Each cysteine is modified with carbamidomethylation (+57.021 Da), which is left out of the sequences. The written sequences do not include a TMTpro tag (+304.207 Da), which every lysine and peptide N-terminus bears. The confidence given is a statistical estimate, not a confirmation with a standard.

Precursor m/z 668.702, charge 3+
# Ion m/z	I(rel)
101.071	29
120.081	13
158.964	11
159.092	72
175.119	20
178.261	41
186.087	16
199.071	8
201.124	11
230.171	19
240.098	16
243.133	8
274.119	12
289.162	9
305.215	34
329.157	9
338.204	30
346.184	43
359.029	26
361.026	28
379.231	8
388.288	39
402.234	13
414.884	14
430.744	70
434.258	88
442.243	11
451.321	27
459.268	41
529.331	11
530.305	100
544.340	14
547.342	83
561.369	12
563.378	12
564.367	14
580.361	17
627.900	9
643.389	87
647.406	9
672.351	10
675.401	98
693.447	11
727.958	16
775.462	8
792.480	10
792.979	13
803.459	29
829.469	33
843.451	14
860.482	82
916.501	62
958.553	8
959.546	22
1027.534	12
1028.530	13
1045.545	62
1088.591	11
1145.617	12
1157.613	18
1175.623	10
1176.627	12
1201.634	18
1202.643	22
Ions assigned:
101.071	imm Q
159.092	imm W
175.119	y(1)
186.087	internal-QG
274.119	internal-SW
289.162	y(2)
305.215	intact tag
329.157	y(3)-NH3
346.184	y(3)
434.258	b(1)
442.243	y(4)-NH3
459.268	y(4)
529.331	b(2)-H2O
530.305	y(5)
547.342	b(2)
643.389	y(6)
647.406	a(3)
675.401	b(3)
775.462	a(4)
803.459	b(4)
829.469	y(7)
843.451	b(5)-NH3
860.482	b(5)
916.501	y(8)
959.546	b(6)
1027.534	y(9)-H2O
1028.530	y(9)-H2O 13C
1045.545	y(9)
1088.591	b(7)
1157.613	b(8)-H2O
1175.623	b(8)
1176.627	b(8) 13C
1201.634	y(11)
1202.643	y(11) 13C
Candidate sequences:
1. EIQQGVESWIALGNR: 99%
Molecular formula: C82[13C]7H143N23[15N]2O27
Monoisotopic mass: 2003.0761 Da
Source protein: Bifunctional methylenetetrahydrofolate dehydrogenase/cyclohydrolase 2, mitochondrial (Mthfd2l, D3YZG8)

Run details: Sample: Mus musculus. The study asks how mutant CHCHD10 drives metabolic rewiring and the mitochondrial integrated stress response in the heart before bioenergetic failure. Heart tissue from CHCHD10 knock-in mutant mice and wild-type controls was profiled by proteomics. Proteins were proteolysed with trypsin. Spectra from Orbitrap Fusion Lumos, fragmentation method HCD.